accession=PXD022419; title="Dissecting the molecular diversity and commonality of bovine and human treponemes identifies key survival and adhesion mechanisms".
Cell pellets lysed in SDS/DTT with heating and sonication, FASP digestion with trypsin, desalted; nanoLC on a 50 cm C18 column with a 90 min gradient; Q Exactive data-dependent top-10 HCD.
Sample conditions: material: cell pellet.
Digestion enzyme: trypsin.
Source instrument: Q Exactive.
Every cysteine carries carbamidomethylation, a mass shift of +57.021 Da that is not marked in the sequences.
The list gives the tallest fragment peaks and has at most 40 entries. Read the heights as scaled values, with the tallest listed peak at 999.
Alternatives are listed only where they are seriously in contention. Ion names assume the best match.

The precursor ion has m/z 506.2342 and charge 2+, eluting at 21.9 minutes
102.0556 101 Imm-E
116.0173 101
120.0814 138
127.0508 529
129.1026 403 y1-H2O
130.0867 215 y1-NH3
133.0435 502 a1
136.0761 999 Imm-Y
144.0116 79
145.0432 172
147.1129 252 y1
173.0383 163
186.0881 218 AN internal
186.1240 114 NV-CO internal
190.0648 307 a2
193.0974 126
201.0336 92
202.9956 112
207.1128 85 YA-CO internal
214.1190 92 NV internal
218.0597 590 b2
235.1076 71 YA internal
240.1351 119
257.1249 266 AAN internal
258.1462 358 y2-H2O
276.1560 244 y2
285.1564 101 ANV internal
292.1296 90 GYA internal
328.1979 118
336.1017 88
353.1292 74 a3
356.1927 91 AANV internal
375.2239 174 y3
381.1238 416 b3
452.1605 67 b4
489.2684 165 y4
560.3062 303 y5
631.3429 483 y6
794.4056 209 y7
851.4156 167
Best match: CGYAANVEK
Conf.: firm, 99%
Formula: C42H66N12O15S
Calculated monoisotopic mass: 1010.4491 Da
Precursor mass error: +4.7 ppm
Explained intensity: 78%
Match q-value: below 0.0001
From protein: Proline--tRNA ligase (proS, A0A0B7H3D2)
Position in protein: 227-235
Observed mass: 1010.454 Da